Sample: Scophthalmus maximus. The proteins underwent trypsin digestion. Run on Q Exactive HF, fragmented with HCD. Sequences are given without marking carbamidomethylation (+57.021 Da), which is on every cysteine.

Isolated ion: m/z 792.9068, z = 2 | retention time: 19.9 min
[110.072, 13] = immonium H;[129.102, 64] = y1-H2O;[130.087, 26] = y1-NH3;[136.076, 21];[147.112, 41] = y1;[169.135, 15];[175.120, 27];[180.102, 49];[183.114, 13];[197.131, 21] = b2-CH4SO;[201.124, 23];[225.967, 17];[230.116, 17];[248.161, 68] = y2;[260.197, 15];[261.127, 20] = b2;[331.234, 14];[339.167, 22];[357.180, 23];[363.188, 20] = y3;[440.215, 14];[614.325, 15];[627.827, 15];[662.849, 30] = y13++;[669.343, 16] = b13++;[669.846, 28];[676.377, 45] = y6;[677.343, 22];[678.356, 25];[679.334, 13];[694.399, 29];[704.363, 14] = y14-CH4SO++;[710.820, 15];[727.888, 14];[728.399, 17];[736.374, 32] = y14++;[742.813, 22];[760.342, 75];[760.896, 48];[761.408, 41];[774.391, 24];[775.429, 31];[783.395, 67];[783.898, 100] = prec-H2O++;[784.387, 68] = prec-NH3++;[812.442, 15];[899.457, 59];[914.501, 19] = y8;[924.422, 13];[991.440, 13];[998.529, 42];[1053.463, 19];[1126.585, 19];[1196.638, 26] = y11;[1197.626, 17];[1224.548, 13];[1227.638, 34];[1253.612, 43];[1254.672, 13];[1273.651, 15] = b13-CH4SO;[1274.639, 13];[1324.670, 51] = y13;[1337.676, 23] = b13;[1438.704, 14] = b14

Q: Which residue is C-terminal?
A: The residue is lysine (K).

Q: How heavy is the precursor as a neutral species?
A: 1583.799 Da, the result of (m/z minus 1.00728) times 2.

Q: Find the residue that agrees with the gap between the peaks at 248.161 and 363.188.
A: The gap is 115.027, which matches aspartate (D), residue mass 115.027.

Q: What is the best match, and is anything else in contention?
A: IM[+15.9949]AGPNAHTLSLDTK (very strong)

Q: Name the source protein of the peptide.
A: Fatty acid amide hydrolase 2b (faah2b, A0A8D3A3L4), residues 285 to 299 (other genes whose proteins hold it: 2).

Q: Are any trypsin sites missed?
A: None.

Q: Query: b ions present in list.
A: b2, b13 and b14.

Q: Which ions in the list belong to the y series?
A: y1, y2, y3, y6, y8, y11, y13 and y14.